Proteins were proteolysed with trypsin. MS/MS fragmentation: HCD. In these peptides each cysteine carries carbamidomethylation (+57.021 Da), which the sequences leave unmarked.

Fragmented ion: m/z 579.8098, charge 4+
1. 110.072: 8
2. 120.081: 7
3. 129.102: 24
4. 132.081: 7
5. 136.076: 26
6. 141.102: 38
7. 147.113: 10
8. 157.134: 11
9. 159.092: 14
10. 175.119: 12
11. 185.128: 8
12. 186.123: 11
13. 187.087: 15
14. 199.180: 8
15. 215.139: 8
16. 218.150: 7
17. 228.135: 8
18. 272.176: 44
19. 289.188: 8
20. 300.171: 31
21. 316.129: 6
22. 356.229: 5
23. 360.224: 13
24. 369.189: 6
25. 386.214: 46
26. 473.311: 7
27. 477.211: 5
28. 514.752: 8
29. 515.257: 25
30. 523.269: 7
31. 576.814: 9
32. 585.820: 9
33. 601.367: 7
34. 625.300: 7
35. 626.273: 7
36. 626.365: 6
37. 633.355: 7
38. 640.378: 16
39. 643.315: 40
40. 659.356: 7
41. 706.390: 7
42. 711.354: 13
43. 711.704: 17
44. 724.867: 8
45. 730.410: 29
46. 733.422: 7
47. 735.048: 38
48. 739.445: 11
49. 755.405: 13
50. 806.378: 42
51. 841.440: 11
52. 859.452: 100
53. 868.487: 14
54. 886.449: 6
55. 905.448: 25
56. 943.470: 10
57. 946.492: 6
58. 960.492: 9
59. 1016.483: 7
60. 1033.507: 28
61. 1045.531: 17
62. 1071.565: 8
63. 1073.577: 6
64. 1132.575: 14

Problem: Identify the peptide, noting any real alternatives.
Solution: IAERLGVEMGKVQVYQEPNR - 0.99

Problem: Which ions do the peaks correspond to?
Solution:
175.119 y1
386.214 y3
515.257 y4
643.315 y5
806.378 y6
905.448 y7
1033.507 y8
1132.575 y9
659.356 y11^2
724.867 y12^2
735.048 y19^3
185.128 b2
640.378 b6
739.445 b7
868.487 b8
706.390 b13^2
369.189 y3-NH3
625.300 y5-H2O
1016.483 y8-NH3
633.355 b12-H2O^2
157.134 a2
186.123 internal GK
228.135 internal VQ
356.229 internal KVQ
136.076 imm(Y)

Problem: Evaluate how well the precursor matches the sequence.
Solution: Taking 579.8087 as the calculated m/z, the error equals +1.9 ppm.

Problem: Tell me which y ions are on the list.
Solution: y1, y3, y4, y5, y6, y7, y8, y9, y11, y12 and y19.

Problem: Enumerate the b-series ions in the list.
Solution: b2, b6, b7, b8 and b13.

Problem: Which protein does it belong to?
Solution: Phosphoribosyl pyrophosphate synthase-associated protein 2 (PRPSAP2, O60256), residues 38 to 57.